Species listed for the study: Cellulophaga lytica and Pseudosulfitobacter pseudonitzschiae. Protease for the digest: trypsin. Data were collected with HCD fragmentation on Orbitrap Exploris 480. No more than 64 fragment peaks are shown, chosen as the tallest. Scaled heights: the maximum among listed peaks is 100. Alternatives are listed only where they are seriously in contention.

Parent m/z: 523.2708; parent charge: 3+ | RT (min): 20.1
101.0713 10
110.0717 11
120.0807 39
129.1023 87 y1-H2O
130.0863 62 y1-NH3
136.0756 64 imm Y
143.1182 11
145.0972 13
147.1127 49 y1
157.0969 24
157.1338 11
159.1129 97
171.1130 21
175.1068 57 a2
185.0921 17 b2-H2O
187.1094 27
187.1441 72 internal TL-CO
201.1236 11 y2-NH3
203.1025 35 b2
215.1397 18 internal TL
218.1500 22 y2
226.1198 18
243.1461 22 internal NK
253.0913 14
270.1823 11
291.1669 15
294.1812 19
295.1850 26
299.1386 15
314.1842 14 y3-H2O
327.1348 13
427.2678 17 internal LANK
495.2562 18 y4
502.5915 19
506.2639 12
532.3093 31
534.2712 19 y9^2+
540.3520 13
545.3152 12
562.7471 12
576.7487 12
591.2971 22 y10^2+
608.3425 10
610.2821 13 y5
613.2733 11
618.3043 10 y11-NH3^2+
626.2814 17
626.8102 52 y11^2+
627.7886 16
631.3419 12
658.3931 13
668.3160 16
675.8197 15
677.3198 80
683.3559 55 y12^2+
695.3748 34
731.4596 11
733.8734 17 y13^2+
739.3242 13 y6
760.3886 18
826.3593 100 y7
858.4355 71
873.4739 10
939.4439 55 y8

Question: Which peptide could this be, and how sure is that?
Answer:
  TTLANKISEDYNAK (prob. 99%)

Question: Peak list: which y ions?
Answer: y1, y2, y4, y5, y6, y7, y8, y9, y10, y11, y12 and y13.

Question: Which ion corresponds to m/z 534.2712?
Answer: At m/z 534.2712: y9^2+, corresponding to the last 9 residues (KISEDYNAK), charge 2+.

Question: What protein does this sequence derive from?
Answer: 2-amino-4-hydroxy-6-hydroxymethyldihydropteridine pyrophosphokinase (Celly_1930, F0RD52, Cellulophaga lytica), residues 193 to 206.